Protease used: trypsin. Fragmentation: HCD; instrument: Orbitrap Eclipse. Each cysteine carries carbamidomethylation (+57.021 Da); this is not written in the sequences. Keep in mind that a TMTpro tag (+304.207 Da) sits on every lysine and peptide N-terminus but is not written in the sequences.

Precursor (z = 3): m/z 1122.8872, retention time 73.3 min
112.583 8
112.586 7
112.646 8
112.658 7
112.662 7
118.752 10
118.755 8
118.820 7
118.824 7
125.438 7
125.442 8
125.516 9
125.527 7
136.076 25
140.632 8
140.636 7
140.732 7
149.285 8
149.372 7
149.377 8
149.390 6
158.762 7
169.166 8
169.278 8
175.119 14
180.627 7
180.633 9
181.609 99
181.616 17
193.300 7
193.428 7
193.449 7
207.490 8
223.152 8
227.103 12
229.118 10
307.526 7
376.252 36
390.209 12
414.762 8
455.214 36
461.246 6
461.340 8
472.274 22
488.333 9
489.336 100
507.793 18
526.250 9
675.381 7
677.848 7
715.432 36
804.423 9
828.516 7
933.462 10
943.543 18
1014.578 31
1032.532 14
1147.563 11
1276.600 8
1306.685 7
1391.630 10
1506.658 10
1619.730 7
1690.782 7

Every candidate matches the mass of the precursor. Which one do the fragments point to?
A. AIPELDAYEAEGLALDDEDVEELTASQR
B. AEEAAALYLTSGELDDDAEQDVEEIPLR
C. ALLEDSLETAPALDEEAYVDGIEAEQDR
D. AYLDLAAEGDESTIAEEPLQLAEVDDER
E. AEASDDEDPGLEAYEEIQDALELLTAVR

(A)
b and y ions matched to peaks: 20 for A, 2 for B, 3 for C, 2 for D and 2 for E.

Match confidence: near certain, 99%
Identified fragments:
136.08 immonium Y
175.12 y1
227.10 internal PE
229.12 internal LD
376.25 b1
390.21 y3
455.21 internal PELD
461.25 y4
461.34 a2
489.34 b2
526.25 internal PELDA
675.38 y6
715.43 b4
804.42 y7
828.52 b5
933.46 y8
943.54 b6
1014.58 b7
1032.53 y9
1147.56 y10
1276.60 y11
1306.69 b9
1391.63 y12
1506.66 y13
1619.73 y14
1690.78 y15